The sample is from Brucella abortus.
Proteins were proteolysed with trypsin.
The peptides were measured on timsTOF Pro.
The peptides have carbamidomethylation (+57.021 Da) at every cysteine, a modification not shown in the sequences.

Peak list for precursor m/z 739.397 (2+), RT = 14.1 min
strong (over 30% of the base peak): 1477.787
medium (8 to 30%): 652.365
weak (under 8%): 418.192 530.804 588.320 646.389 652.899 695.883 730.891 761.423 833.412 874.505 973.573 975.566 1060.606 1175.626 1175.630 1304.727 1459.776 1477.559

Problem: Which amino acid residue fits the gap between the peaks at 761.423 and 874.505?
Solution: The interval measures 113.082 and matches leucine or isoleucine (L/I), residue mass 113.084.

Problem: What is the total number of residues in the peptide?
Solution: Number of residues: 13.

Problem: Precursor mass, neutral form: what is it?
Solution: The neutral mass is 1476.779 Da, from (m/z − 1.00728) × 2.

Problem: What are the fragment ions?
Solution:
646.389 y5
761.423 y6 +D
874.505 y7 +I
973.573 y8 +V
1060.606 y9 +S
530.804 y9++
1175.626 y10 +N[Deamidated]
588.320 y10++
652.365 y11++ +K
695.883 y12++ +S
418.192 b4
730.891 prec-NH3++
1477.787 prec

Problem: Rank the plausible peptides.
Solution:
* SSKN[Deamidated]SVIDKETIR	secure, 99%

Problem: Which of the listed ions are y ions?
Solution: y5, y6, y7, y8, y9, y10, y11 and y12.

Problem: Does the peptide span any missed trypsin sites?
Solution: 2, on the C-terminal side of K3 and K9.

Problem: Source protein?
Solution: Biotin carboxyl carrier protein of acetyl-CoA carboxylase (accB, Q57DK2), residues 2 to 14.